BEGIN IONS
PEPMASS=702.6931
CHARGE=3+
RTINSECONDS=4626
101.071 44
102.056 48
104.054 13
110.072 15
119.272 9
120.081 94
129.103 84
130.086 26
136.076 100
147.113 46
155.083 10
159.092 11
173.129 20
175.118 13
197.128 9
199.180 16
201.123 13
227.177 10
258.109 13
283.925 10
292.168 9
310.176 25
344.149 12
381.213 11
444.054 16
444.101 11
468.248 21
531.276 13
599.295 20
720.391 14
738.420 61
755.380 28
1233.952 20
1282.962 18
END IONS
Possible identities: {"KYSLFVVEDAAQGVMSAYK": "probable, 90%"}
Monoisotopic mass: 2105.0503 Da
Precursor error: +3.4 ppm
Share of listed intensity explained: 78%
Source protein: TDP-4-keto-6-deoxy-D-glucose transaminase (HMPREF9195_00279, A0AA87NRI5)
Position in protein: 144-162
Measured neutral mass: 2105.057 Da
Order not fixed by the main ion series: K1-Y2, S3-V6, V7-Q12, G13-V14
Fragment ions: 101.071 -> Q immonium, 102.056 -> E immonium, 104.054 -> M immonium, 120.081 -> F immonium, 129.103 -> y1-H2O, 130.086 -> y1-NH3, 136.076 -> Y immonium, 147.113 -> y1, 173.129 -> SL-CO internal, 201.123 -> SL internal, 258.109 -> DAA internal, 292.168 -> b2, 310.176 -> y2, 344.149 -> VED internal, 381.213 -> y3, 468.248 -> y4, 599.295 -> y5, 738.420 -> b6, 755.380 -> y7

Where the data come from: The sample: material: cell pellet. The enzyme used for digestion was trypsin. The mass spectrometer was Q Exactive.